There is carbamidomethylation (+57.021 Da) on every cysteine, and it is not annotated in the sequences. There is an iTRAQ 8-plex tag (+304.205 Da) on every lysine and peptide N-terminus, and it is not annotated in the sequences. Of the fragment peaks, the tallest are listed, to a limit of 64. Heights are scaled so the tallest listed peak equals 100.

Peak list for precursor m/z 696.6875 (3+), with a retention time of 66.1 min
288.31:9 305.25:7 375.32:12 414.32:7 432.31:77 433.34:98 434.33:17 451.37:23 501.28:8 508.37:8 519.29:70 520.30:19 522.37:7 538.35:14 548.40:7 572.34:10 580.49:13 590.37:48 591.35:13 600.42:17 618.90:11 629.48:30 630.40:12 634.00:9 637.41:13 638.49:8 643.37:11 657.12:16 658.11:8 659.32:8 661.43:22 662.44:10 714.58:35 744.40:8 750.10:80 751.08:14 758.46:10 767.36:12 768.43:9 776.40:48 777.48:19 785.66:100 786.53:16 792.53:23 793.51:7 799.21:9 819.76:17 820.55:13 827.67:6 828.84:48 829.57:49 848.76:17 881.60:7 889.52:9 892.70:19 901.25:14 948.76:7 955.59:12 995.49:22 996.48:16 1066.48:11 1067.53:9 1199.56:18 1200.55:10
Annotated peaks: [(288.31, "y2"), (375.32, "y3"), (414.32, "y4-H2O"), (432.31, "y4"), (433.34, "b1"), (434.33, "b1+i"), (519.29, "y5"), (520.30, "y5+i"), (572.34, "y6-H2O"), (590.37, "y6"), (591.35, "y6+i"), (629.48, "b3"), (630.40, "b3+i"), (643.37, "y7-H2O"), (657.12, "b8²⁺"), (661.43, "y7"), (662.44, "y7+i"), (714.58, "b9²⁺"), (750.10, "b10²⁺"), (758.46, "y8-H2O"), (776.40, "y8"), (777.48, "y8+i"), (785.66, "b11²⁺"), (792.53, "b4"), (793.51, "b4+i"), (828.84, "b12²⁺ or y15²⁺"), (889.52, "y9"), (901.25, "b14²⁺"), (948.76, "b15-H2O²⁺"), (955.59, "b5"), (1199.56, "b7"), (1200.55, "b7+i")]
Assignment: QPVYYDELDAASGSLR (99%)
Modifications: only the fixed ones | Molecular formula: C85[13C]7H142N23[15N]O31 | Calculated monoisotopic mass: 2087.0478 Da | Precursor mass error: -3.4 ppm | Explained intensity: 69% | Bonds covered: 12 of 15 | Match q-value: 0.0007 | Protein match: Pleckstrin homology domain containing A6 (Plekha6, A0A8I6AI30) | Residues: 428-443

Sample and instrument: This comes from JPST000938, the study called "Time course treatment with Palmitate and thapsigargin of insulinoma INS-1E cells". organism=Rattus rattus. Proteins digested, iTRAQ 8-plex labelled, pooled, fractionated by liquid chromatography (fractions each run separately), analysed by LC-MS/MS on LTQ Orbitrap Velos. Recorded for this sample: material: INS-1E insulinoma cells; strain: INS-1E. Digest: trypsin. The instrument was LTQ Orbitrap Velos, and the fragmentation method was CID. Fragment masses are of low resolution, good to about 0.5 m/z.